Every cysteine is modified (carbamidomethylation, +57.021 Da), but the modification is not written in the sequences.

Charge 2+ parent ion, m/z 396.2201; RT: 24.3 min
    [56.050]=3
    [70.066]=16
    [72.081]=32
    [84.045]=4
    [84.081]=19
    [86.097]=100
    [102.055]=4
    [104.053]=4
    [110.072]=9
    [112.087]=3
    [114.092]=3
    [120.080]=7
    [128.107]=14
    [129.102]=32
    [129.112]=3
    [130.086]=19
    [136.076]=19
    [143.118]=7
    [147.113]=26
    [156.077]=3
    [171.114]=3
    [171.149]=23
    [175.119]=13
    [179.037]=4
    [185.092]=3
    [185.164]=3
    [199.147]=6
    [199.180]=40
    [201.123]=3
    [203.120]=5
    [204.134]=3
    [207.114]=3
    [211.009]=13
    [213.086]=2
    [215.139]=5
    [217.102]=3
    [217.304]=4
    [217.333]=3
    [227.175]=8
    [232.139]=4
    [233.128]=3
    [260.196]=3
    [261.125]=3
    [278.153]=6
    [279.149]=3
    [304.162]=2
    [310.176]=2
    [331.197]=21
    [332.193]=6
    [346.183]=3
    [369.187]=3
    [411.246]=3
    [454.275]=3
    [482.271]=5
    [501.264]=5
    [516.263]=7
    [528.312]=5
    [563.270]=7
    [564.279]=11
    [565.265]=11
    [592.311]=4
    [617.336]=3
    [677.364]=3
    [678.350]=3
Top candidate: LLSM(ox)PSK
Probability correct: 0.90
Modifications: oxidation on M4; Theoretical neutral mass: 790.4259 Da; Explained intensity: 51%; Taxon: Mus musculus
Fragment ions: 147.113 (y1), 331.197 (y3), 565.265 (y5), 678.350 (y6), 227.175 (b2), 129.102 (y1-H2O), 130.086 (y1-NH3), 501.264 (y5-CH4SO), 199.180 (a2), 185.092 (int PS), 201.123 (int LS), 70.066 (imm. P), 84.081 (imm. K-NH3), 86.097 (imm. L/I), 104.053 (imm. M)

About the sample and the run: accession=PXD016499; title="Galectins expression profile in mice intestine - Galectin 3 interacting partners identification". Material from Mus musculus was analysed. Experimental condition: strain: C57BL/6; material: jejunum enterocytes. Cleavage enzyme: trypsin. Fragmentation type: HCD.